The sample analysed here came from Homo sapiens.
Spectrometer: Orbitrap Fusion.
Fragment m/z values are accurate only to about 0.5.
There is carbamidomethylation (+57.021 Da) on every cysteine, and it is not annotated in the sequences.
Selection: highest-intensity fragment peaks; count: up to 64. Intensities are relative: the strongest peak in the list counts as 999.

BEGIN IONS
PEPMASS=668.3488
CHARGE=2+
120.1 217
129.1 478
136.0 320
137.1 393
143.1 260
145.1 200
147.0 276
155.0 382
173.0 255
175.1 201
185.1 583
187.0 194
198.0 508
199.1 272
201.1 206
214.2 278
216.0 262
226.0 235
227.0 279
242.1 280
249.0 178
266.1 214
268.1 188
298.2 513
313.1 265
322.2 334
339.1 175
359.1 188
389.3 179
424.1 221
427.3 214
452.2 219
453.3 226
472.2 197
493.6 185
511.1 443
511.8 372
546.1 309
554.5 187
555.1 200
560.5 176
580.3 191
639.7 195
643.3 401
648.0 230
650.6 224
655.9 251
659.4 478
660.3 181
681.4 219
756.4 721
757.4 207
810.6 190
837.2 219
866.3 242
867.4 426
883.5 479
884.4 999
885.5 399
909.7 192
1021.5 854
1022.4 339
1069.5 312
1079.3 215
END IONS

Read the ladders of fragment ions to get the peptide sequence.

The precursor ion at m/z 668.3488 carries charge 2+, so its neutral mass is 1334.683 Da.

Beginning at water plus a proton (19.018), read the y ions from the C-terminus:
y? 185.1: +166.1 = a gap of unknown composition
y? 298.2: +113.1 = L/I
y? 427.3: +129.1 = E
y? 643.3: +216.0 = maybe D + T, or E + S; order not shown
y? 756.4: +113.1 = L/I
y? 884.4: +128.0 = K/Q
y? 1021.5: +137.1 = H
Spacing between the final y ion and MH+: 314.2 = maybe K/Q + W; order not shown

b ladder as read from the N-terminus, with a proton (1.007) as the base:
b2 145.1: +144.1 = maybe G + S; order not shown
b3 216.0: +70.9 = A
b5 452.2: +236.2 = maybe H + V; order not shown
b6 580.3: +128.1 = K/Q

b 216.0 plus y 1021.5 differs from the neutral mass plus two protons by 99.2 = V

Together the steps give {144.1}AVH(K/Q)L{216.0}EL{166.1}, with each open stretch written as its mass. Any L could be I.

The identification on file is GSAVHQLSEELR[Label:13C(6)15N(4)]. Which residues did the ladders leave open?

- GS: calculated 144.053, observed 144.1
- SE: calculated 216.075, observed 216.0
- R[Label:13C(6)15N(4)]: calculated 166.109, observed 166.1
Total: 1334.682 Da calculated, 1334.683 Da from the precursor.

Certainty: 99%
Ion assignments:
b2 145.1
y1 185.1
b3-H2O 198.0
b3 216.0
y2 298.2
a5 424.1
y3 427.3
b5 452.2
y8++ 511.8
b6 580.3
y11++ 639.7
y5 643.3
p-H2O++ 659.4
y6 756.4
y6 isotope 757.4
y7 884.4
y7 isotope 885.5
y8 1021.5
y8 isotope 1022.4